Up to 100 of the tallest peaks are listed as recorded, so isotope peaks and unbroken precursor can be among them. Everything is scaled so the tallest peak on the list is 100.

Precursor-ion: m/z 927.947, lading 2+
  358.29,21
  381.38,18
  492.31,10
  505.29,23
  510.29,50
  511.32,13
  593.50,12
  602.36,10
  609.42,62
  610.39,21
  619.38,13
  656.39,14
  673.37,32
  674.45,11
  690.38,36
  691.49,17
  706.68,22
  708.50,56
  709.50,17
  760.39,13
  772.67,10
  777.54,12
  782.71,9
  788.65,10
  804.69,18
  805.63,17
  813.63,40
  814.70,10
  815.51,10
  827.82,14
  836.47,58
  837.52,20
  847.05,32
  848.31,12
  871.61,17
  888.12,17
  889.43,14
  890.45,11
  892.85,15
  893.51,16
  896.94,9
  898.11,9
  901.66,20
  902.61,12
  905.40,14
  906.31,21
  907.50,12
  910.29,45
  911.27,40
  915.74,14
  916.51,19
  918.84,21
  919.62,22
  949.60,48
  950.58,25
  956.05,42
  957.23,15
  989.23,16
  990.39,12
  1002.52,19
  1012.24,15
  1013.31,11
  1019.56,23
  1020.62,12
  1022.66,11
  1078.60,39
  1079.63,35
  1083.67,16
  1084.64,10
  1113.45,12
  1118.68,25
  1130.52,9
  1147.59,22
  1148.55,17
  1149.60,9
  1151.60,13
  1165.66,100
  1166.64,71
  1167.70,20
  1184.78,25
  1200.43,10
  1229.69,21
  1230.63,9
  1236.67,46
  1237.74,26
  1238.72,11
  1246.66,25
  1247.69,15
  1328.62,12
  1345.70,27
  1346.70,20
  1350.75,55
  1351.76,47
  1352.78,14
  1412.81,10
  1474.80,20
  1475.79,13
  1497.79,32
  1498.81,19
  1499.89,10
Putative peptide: NDQFNASELQVVESFK
Est. probability: 99%
Other possibilities: none close
Elemental formula: C81H123N21O29; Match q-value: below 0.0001; Observed mass: 1853.879 Da; Stretches of unproven order: N1-D2, S14-K16
Marked peaks:
b3: 358.29
y3: 381.38
y4-H2O: 492.31
b4: 505.29
y4: 510.29
y4 iso1: 511.32
b5-NH3: 602.36
y5: 609.42
y5 iso1: 610.39
b5: 619.38
b6-NH3: 673.37
b6-NH3 iso1: 674.45
b6: 690.38
b6 iso1: 691.49
y6: 708.50
y6 iso1: 709.50
b7-NH3: 760.39
y14 2+: 813.63
y7: 836.47
y7 iso1: 837.52
b8-NH3: 889.43
y8: 949.60
y8 iso1: 950.58
b9-NH3: 1002.52
b9: 1019.56
b9 iso1: 1020.62
y9: 1078.60
b10-NH3: 1130.52
b10: 1147.59
b10 iso1: 1148.55
y10: 1165.66
y10 iso1: 1166.64
y11: 1236.67
y11 iso1: 1237.74
b11: 1246.66
b11 iso1: 1247.69
b12-NH3: 1328.62
b12: 1345.70
b12 iso1: 1346.70
y12: 1350.75
y12 iso1: 1351.76
b13: 1474.80
b13 iso1: 1475.79
y13: 1497.79
y13 iso1: 1498.81

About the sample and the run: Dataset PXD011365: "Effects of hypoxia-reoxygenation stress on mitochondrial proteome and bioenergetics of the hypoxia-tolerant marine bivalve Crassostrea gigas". The sample material stems from Magallana gigas. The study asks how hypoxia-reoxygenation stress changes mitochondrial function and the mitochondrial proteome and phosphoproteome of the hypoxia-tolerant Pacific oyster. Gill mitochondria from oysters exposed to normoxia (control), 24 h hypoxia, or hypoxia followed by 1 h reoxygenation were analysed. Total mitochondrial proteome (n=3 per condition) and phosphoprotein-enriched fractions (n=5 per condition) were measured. Gill mitochondria isolated; total proteins separated by 1D PAGE and in-gel trypsin digested (LTQ Orbitrap Classic), or phosphoproteins enriched with Pro-Q Diamond, short 1D PAGE cleanup, in-gel digestion, StageTips; C18 nanoLC, data-dependent CID MS/MS on LTQ Orbitrap Velos. Conditions of this sample: material: gill mitochondria; extract: phosphoprotein-enriched mitochondrial proteins. Cleavage enzyme: trypsin. Expect fragment mass errors of up to 0.5 m/z.